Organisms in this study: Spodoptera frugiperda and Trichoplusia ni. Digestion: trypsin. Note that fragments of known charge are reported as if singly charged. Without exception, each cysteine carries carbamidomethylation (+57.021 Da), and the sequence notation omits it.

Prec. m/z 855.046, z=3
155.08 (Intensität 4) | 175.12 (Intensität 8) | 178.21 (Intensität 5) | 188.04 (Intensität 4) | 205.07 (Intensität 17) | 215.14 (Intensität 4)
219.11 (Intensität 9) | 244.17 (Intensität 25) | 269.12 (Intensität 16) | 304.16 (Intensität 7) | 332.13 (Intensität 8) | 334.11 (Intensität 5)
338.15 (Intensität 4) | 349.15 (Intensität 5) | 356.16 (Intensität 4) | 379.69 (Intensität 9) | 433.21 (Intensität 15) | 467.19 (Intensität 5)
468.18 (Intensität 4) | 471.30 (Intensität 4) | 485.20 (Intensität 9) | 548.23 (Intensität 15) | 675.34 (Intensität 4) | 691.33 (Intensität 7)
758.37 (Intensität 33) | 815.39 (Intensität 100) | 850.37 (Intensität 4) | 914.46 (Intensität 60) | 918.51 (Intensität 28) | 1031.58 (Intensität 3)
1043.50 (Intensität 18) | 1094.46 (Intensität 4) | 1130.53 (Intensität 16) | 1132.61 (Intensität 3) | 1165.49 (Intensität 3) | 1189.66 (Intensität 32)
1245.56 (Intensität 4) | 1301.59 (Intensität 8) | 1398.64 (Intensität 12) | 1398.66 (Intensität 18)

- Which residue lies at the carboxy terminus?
  R, arginine.

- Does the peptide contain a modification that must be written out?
  No reportable modification.

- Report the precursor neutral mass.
  By the relation M = (m/z − 1.00728) × 3, M is 2562.116 Da.

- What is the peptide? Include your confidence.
  FAMEATQAEDAPGNSEVGPLDEER
Assignment confidence: high
Competing matches: none found

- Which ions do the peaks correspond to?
  155.08 -> internal-PG, 175.12 -> y1, 219.11 -> b2, 269.12 -> internal-PGN, 304.16 -> y2, 332.13 -> internal-AME, 356.16 -> internal-PGNS, 379.69 -> y6 2+, 433.21 -> y3, 485.20 -> internal-PGNSE, 548.23 -> y4, 758.37 -> y6, 815.39 -> y7, 914.46 -> y8, 1043.50 -> y9, 1094.46 -> b10, 1130.53 -> y10, 1165.49 -> b11, 1301.59 -> y12, 1398.64 -> y13

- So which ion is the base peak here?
  Peak m/z 815.39 -> y7: the last 7 residues (GPLDEER), charge 1+.

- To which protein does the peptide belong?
  Hsp70-binding protein 1 (LOC113495605, A0A7E5VPK9, Trichoplusia ni), residues 46 to 69.

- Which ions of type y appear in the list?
  y1, y2, y3, y4, y6, y7, y8, y9, y10, y12 and y13.